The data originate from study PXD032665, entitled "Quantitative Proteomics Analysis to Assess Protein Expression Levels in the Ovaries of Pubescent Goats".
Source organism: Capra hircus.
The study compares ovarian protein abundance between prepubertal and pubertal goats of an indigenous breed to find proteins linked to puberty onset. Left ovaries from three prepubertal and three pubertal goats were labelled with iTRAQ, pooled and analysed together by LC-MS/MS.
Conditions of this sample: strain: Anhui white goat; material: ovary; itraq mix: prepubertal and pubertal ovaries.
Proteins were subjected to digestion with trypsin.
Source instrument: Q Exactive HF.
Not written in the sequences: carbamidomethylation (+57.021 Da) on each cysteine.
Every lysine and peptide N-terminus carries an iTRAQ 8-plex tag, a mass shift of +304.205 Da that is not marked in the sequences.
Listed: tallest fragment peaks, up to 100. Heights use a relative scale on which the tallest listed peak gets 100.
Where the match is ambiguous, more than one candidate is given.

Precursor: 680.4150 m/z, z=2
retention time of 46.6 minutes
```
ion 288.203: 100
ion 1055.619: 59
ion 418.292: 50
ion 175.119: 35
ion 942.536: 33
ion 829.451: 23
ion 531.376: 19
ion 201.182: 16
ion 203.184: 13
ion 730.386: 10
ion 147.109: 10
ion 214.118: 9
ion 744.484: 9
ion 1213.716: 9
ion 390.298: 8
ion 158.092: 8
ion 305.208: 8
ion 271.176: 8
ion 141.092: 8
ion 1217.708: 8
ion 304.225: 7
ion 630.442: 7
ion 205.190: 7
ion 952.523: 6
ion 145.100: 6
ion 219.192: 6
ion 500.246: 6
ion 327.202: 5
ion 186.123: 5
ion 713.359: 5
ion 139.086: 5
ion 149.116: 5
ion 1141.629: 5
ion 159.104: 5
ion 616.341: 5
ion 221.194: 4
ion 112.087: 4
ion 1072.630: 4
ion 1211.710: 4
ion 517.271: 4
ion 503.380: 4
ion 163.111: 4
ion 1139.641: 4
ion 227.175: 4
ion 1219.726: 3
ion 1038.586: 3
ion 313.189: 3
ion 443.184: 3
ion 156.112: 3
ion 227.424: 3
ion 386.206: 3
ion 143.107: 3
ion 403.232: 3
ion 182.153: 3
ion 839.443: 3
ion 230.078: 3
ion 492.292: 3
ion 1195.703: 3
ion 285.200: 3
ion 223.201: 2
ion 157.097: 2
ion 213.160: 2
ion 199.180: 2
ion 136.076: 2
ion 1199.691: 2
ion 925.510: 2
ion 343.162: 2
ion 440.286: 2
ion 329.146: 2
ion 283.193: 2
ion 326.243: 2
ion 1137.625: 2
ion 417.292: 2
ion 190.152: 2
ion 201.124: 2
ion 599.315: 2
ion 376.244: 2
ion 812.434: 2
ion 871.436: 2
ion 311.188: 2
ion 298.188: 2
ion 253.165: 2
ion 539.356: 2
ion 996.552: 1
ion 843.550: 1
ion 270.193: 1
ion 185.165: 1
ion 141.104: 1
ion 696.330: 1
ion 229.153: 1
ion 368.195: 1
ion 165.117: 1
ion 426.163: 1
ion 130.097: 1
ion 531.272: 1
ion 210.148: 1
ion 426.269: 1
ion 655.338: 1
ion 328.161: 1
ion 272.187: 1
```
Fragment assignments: 112.087: Imm-R-NH3, 158.092: y1-NH3, 175.119: y1, 185.165: internal IV-CO, 186.123: internal VN-CO, 213.160: internal IV, 214.118: internal VN, 230.078: internal ND, 270.193: y2-H2O, 271.176: y2-NH3, 288.203: y2, 313.189: internal VNV, 327.202: internal IVN, 328.161: internal NVN, 329.146: internal VND, 343.162: internal NDL, 386.206: y3-NH3, 390.298: a1, 403.232: y3, 418.292: b1, 426.269: internal IVNV, 443.184: internal NVND, 500.246: y4-NH3, 503.380: a2, 517.271: y4, 531.376: b2, 599.315: y5-NH3, 616.341: y5, 630.442: b3, 713.359: y6-NH3, 730.386: y6, 744.484: b4, 812.434: y7-NH3, 829.451: y7, 843.550: b5, 925.510: y8-NH3, 942.536: y8, 1055.619: b7-NH3, 1072.630: b7
Sequences that fit: {"LIVNVNDLR": "99%"}
Modified residues: only the fixed ones
Molecular formula: C53[13C]7H106N17[15N]O17
Monoisotopic mass: 1358.8189 Da
Precursor mass error: -2.5 ppm
Intensity explained: 67%
Bonds covered: 8 of 8
Residues whose order the peaks leave open: none